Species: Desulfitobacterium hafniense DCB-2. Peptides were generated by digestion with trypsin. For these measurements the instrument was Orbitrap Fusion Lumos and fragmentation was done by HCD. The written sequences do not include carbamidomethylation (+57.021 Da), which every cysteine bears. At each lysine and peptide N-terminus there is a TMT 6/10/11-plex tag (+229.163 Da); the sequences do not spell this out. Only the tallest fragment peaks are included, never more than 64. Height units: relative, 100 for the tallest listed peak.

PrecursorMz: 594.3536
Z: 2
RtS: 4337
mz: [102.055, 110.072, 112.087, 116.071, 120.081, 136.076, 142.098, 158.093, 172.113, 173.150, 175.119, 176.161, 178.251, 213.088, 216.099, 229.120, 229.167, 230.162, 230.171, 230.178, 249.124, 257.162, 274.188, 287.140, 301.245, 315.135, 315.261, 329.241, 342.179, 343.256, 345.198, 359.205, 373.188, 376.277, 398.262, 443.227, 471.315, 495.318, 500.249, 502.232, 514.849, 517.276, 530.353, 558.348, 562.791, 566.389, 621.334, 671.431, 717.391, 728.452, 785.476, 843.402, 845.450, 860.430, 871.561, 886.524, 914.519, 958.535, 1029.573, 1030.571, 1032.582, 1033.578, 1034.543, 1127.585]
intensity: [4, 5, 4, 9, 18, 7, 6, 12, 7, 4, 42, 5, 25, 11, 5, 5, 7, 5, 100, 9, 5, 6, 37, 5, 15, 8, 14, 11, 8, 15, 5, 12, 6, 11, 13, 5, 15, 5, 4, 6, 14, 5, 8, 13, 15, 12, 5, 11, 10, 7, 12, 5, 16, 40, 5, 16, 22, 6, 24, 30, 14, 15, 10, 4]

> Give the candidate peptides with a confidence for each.
IQSLGGEVR - 99%

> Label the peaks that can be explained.
y1 +R 175.119
y2 +V 274.188
y5 +GGE 517.276
y7 +SL 717.391
y8 +Q 845.450
b1 +I 343.256
b2 +Q 471.315
b3 +S 558.348
b4 +L 671.431
b5 +G 728.452
b6 +G 785.476
b7 +E 914.519
y1-17 158.093
y2-17 257.162
y4-17 443.227
y5-17 500.249
a1 315.261
a3 530.353
a7 886.524
imm. E 102.055
imm. R-17 112.087
tag ion 230.171

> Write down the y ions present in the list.
y1, y2, y5, y7 and y8.